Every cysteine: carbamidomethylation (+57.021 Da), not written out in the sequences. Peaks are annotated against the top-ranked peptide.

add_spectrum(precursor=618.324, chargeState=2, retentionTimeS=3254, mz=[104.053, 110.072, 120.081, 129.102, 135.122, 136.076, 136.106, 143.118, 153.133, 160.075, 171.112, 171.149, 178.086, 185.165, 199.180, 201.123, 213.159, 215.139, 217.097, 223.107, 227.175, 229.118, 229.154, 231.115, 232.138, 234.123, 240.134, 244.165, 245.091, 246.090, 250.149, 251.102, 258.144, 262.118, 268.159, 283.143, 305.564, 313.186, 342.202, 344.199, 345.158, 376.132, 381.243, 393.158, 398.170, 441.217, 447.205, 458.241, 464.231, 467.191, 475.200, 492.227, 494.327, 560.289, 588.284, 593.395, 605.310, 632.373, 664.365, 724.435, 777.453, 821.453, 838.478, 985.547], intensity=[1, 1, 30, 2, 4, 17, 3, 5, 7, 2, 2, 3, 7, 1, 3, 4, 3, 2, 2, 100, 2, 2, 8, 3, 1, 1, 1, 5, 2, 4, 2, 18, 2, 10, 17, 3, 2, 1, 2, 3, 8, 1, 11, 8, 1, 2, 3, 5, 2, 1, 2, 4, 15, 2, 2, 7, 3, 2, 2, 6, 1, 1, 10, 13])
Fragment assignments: y1 +K[+6.0201] 153.13, y2 +D 268.16, y3 +I 381.24, y4 +L 494.33, y5 +V 593.40, y6 +M 724.44, y7 +N 838.48, y8 +F 985.55, b2 +SY 251.10, b3 +F 398.17, y1-H2O 135.12, y1-NH3 136.11, y2-H2O 250.15, y7-NH3 821.45, a2 223.11, int VL-CO 185.17, int LI-CO 199.18, int ID-CO 201.12, int VL 213.16, int LI 227.18, int ID 229.12, int MV 231.12, int FN-CO 234.12, int NM 246.09, int FN 262.12, int LID 342.20, int MVL 344.20, int NMV 345.16, int FNM 393.16, int NMVL 458.24, int FNMV 492.23, immonium M 104.05, immonium F 120.08, immonium Y 136.08
ID: SYFNMVLIDK[+6.0201]
Assignment confidence: 99%
Theoretical neutral mass: 1234.6363 Da
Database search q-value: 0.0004
Protein: Sushi repeat-containing protein SRPX2 (Srpx2, Q8R054)
Protein's organism: Mus musculus
Precursor neutral mass: 1234.633 Da
Residues the ladder does not order: S1-Y2

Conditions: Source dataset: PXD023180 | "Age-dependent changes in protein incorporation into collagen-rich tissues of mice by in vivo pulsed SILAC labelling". Sample source (organism): Mus musculus. Sample conditions: treatment: pulsed SILAC heavy lysine diet. Proteins were digested with trypsin. Frag. method: HCD.